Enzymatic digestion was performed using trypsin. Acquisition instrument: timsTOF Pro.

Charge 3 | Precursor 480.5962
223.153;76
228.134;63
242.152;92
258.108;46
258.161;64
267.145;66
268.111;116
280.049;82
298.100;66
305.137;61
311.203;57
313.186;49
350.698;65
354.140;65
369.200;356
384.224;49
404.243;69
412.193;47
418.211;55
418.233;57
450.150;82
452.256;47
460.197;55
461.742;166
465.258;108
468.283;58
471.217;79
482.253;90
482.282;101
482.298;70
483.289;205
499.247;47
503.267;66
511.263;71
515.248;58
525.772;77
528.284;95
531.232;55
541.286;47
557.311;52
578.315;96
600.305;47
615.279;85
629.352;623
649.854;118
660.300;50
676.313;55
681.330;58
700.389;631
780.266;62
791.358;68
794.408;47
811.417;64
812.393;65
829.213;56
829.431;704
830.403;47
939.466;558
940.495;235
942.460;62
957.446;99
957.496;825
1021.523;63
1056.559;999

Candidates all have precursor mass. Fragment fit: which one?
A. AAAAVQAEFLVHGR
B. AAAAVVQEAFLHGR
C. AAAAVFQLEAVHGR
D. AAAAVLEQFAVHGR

Option B: AAAAVVQEAFLHGR.

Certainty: near certain, 99%
Ions assigned: 1056.559 y(9), 957.496 y(8), 829.431 y(7), 700.389 y(6), 629.352 y(5), 369.200 y(3), 940.495 b(10)-H2O, 483.289 b(6), 465.258 y(4)-NH3, 482.282 y(4), 578.315 y(10)^2, 242.152 internal AAV, 267.145 b(4)-H2O, 350.698 y(6)^2, 228.134 internal VQ, 313.186 internal AAAV, 384.224 b(5), 794.408 b(9)-NH3, 258.108 internal QE